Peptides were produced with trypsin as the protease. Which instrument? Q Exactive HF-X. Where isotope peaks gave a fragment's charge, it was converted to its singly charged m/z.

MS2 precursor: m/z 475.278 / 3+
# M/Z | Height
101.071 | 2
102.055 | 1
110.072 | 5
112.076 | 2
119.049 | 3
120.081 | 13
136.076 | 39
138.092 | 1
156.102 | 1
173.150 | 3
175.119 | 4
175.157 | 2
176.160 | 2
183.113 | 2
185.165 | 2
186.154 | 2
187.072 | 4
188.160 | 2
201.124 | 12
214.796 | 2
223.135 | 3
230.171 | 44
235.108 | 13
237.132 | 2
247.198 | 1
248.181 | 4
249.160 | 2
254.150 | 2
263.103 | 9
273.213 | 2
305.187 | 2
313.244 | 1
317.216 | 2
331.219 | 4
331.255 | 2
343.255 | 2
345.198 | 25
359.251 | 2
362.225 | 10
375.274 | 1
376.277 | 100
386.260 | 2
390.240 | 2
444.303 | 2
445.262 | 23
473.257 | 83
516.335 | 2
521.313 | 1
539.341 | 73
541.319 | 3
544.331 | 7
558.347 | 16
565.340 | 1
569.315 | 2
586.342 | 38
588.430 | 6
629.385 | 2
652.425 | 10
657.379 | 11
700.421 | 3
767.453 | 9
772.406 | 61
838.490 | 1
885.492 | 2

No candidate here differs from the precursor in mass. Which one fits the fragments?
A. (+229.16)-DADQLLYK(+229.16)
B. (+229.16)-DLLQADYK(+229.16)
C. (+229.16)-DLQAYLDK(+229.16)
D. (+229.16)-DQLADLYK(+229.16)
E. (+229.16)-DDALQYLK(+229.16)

(+229.16)-DQLADLYK(+229.16), choice D. The b and y ion matches total 6 for A, 4 for B, 6 for C, 11 for D and 4 for E.

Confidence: 99%
Fragment matches: y1 376.277, y2 539.341, y3 652.425, y4 767.453, y5 838.490, b1 345.198, b2 473.257, b3 586.342, b4 657.379, b5 772.406, b6 885.492, y1-NH3 359.251, b3-NH3 569.315, a2 445.262, a3 558.347, a4 629.385, int AD 187.072, immonium Q 101.071, immonium Y 136.076, cleaved tag 230.171